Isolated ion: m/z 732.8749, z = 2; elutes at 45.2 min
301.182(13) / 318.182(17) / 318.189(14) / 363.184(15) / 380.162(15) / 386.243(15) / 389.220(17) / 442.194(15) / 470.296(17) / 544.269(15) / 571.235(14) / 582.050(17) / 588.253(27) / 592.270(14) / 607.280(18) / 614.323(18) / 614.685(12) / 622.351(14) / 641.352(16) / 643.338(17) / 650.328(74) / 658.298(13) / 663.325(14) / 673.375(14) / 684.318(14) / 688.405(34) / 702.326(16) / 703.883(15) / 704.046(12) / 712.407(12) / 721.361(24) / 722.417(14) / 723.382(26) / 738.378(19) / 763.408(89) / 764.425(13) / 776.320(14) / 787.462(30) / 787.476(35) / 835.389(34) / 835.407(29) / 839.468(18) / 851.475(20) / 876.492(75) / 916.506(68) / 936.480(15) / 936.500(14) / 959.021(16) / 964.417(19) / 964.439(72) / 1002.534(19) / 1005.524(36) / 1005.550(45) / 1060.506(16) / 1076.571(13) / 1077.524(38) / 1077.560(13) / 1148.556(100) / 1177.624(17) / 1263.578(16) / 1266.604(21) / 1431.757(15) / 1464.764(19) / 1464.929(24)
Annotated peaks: 442.194 is b5-18, 571.235 is b6-18, 650.328 is y5, 684.318 is b7-18, 702.326 is b7, 763.408 is y6, 876.492 is y7, 1005.524 is y8, 1076.571 is y9, 1077.524 is b10, 1177.624 is y10
Peptide call: ASETAELIFDNVR
Confidence: 99%
Not ruled out: none
Mods: none; Theoretical neutral mass: 1463.7256 Da; Intensity explained: 26%; Measured neutral mass: 1463.735 Da

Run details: Sample species: Chryseobacterium nematophagum. Sample details: material: culture supernatant (secreted proteins); genotype: wild type; time: overnight culture; extract: TCA precipitation. Proteins were digested with trypsin. Spectrometer: timsTOF HT.